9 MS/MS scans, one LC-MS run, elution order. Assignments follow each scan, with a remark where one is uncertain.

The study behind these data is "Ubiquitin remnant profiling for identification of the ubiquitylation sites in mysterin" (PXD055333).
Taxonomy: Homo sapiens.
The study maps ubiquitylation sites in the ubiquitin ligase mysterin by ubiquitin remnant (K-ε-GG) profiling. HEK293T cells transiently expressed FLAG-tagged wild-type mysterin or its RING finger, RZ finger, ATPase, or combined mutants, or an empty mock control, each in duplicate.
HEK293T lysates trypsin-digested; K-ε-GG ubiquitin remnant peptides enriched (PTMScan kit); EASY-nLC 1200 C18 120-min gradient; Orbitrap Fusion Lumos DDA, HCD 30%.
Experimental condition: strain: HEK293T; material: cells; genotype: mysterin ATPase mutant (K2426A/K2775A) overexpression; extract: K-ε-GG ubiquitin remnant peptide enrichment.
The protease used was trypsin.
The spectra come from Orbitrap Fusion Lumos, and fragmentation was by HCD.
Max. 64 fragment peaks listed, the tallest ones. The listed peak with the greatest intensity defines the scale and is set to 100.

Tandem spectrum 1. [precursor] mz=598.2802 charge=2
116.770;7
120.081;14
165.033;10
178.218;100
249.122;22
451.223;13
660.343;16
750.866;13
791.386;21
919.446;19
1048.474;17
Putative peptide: FEQMK[GG]QDR, probability 99%
Calculated monoisotopic mass: 1194.5452 Da
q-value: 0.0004
Precursor neutral mass: 1194.546 Da
Residues the ladder does not order: K5-R8
Assigned peaks: 120.081 = imm. F | 249.122 = a2 | 451.223 = y6-H2O++ | 660.343 = y4 | 791.386 = y5 | 919.446 = y6 | 1048.474 = y7

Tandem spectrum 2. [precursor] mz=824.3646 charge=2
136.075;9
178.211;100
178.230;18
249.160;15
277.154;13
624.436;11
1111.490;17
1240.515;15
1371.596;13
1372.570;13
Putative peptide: YLMEEDEDAYK[GG]K, probability 80% / YLMEEDEDAYKK[GG], probability 10%
The peaks do not settle the modification site.
Precursor neutral mass: 1646.715 Da
Assigned peaks (top candidate): 136.075 = imm. Y | 249.160 = a2 | 277.154 = b2 | 1111.490 = y8 | 1240.515 = y9 | 1371.596 = y10

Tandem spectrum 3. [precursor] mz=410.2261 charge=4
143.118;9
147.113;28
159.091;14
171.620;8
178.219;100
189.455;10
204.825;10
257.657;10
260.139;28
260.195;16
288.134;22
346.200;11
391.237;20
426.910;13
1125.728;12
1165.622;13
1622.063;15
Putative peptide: TWQK[GG]IHEPIMLK, probability 90%
Calculated monoisotopic mass: 1636.8759 Da
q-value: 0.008
Precursor neutral mass: 1636.875 Da
Residues the ladder does not order: T1-W2, Q3-I9
Assigned peaks: 147.113 = y1 | 159.091 = imm. W | 260.139 = a2 | 260.195 = y2 | 288.134 = b2 | 391.237 = y3

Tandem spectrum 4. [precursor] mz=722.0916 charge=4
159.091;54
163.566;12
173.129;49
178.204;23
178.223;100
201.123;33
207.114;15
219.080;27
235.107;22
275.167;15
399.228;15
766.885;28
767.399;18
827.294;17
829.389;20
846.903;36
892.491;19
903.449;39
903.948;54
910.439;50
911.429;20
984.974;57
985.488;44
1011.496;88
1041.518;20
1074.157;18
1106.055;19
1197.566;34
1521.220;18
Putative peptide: SLEEGC[Carbamidomethyl]QIYLC[Carbamidomethyl]GTK[GG]SDLLEEDRR, probability 90%
Calculated monoisotopic mass: 2884.3331 Da
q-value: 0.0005
Precursor neutral mass: 2884.337 Da
Residues the ladder does not order: S1-L2, E3-Q7, G12-R23
Assigned peaks: 173.129 = a2 | 201.123 = b2 | 766.885 = y12++ | 846.903 = y13++ | 903.449 = y14++ | 903.948 = y14++ isotope | 984.974 = y15++ | 1041.518 = y16++

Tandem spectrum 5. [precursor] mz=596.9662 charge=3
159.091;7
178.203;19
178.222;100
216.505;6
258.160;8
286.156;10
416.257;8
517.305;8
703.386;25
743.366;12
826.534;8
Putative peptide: VWQWDEK[GG]WTQLR, probability 90%
Calculated monoisotopic mass: 1787.8744 Da
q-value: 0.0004
Precursor neutral mass: 1787.877 Da
Residues the ladder does not order: V1-W2, Q3-K7, Q10-R12
Assigned peaks: 159.091 = imm. W | 258.160 = a2 | 286.156 = b2 | 416.257 = y3 | 517.305 = y4 | 703.386 = y5 | 743.366 = y10-H2O++

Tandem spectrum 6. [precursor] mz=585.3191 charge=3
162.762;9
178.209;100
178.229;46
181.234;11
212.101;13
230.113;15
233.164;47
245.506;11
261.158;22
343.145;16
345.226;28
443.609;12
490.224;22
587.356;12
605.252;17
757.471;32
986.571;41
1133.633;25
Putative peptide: LFMTQFTQGLK[GG]GLR, probability 90%
Calculated monoisotopic mass: 1752.9345 Da
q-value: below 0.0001
Precursor neutral mass: 1752.935 Da
Residues the ladder does not order: L1-F2, M3-Q5, T7-Q8, G9-L10, G12-R14
Assigned peaks: 212.101 = internal TQ-H2O | 230.113 = internal TQ | 233.164 = a2 | 261.158 = b2 | 345.226 = y3 | 587.356 = y4 | 757.471 = y6 | 986.571 = y8 | 1133.633 = y9

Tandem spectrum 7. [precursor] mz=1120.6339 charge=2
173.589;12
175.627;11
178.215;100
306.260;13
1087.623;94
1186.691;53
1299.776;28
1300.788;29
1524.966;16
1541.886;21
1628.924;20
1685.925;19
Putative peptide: AIAEGLGSELLVGTTK[GG]NALLR, probability 90%
Calculated monoisotopic mass: 2239.2536 Da
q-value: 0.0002
Precursor neutral mass: 2239.253 Da
Residues the ladder does not order: A1-L6, E9-L10, G13-R21
Assigned peaks: 1087.623 = y9 | 1186.691 = y10 | 1299.776 = y11 | 1300.788 = y11 isotope | 1541.886 = y13 | 1628.924 = y14 | 1685.925 = y15

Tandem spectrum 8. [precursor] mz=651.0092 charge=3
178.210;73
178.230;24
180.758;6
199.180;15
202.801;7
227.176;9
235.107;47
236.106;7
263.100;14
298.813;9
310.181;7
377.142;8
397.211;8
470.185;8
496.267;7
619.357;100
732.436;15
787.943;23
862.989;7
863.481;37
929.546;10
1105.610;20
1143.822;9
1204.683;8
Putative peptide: DFNPTATVK[GG]MLPTFVR, probability 90%
Calculated monoisotopic mass: 1950.0033 Da
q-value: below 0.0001
Precursor neutral mass: 1950.006 Da
Residues the ladder does not order: D1-F2, P4-T7, P12-R16
Assigned peaks: 235.107 = a2 | 263.100 = b2 | 310.181 = y5++ | 377.142 = b3 | 619.357 = y5 | 732.436 = y6 | 787.943 = y13++ | 863.481 = y7 | 1105.610 = y8 | 1204.683 = y9

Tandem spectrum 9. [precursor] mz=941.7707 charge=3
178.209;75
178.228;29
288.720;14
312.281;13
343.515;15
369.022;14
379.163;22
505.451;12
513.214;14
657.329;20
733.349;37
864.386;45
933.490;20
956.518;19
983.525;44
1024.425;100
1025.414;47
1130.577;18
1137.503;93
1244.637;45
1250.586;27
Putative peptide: QITK[GG]EDFATFDYILC[Carbamidomethyl]MDESNLR, probability 60% / none of these, probability 40%
Precursor neutral mass: 2822.290 Da
Assigned peaks: 733.349 = y6 | 864.386 = y7 | 1024.425 = y8 | 1137.503 = y9 | 1250.586 = y10